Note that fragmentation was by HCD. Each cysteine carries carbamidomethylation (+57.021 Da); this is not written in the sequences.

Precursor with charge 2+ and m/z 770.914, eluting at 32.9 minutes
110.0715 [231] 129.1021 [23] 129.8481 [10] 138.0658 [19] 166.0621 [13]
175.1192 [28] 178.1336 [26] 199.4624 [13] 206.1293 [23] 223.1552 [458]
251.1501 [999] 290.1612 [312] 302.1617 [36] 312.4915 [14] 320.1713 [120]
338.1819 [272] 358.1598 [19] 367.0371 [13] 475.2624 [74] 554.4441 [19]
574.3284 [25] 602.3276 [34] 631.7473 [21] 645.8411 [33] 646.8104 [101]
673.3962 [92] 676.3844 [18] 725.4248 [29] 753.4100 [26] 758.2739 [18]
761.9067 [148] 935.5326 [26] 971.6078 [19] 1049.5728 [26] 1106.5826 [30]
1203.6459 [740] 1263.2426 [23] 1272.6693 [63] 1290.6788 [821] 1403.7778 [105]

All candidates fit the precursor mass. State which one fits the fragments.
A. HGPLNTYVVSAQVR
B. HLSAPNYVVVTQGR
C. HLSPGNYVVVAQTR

Choice C (HLSPGNYVVVAQTR). Looking at matched b and y ions, we get 2 for A, 8 for B and 14 for C.

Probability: 0.99
Explained peaks: 251.1501 b2, 1290.6788 y12, 1203.6459 y11, 223.1552 a2, 338.1819 b3, 110.0715 immonium H, 761.9067 parent-H2O++, 320.1713 b3-H2O, 1403.7778 y13, 673.3962 y6, 475.2624 y4, 1272.6693 y12-H2O, 602.3276 y11++, 645.8411 y12++, 1106.5826 y10, 175.1192 y1, 1049.5728 y9, 935.5326 y8, 574.3284 y5